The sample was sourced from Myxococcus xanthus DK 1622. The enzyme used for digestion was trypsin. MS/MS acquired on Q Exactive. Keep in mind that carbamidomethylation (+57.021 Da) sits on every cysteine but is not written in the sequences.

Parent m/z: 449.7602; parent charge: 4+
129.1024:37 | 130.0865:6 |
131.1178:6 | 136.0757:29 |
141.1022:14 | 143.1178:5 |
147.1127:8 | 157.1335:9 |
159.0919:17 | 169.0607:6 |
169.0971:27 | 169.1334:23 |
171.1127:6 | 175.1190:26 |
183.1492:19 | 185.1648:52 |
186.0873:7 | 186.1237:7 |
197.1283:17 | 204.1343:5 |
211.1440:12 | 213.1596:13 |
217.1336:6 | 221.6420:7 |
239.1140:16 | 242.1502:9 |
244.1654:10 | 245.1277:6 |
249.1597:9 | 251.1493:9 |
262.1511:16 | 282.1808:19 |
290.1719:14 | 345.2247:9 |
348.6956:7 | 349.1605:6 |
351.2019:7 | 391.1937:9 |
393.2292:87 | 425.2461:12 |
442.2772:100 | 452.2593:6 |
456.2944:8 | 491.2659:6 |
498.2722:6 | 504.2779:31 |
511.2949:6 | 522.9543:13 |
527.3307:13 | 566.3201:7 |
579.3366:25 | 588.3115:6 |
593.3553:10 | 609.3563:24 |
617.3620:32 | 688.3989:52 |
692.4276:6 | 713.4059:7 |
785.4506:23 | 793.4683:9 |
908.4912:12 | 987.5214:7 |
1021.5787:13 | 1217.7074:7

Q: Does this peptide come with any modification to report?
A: No reportable modification.

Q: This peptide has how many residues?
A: Residues: 16.

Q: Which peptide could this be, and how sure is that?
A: VLQTHPVLDTLHPGLR
ID confidence: 99%

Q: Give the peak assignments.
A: 175.12 (y1), 185.16 (a2), 213.16 (b2), 221.64 (y4^2+), 290.17 (y5^2+), 345.22 (y3), 442.28 (y4), 452.26 (b12^3+), 511.29 (y9^2+), 566.32 (y15^3+), 579.34 (y5), 692.43 (y6), 793.47 (y7), 908.49 (y8), 1021.58 (y9)

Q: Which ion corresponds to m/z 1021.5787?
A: m/z: 1021.5787 | Ion: y9 | Description: the last 9 residues (LDTLHPGLR), charge 1+

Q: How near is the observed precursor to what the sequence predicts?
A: The expected m/z is 449.7599, making the error +0.7 ppm.

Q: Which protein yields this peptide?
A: Conserved domain protein (MXAN_2850, Q1D8G2), residues 205 to 220.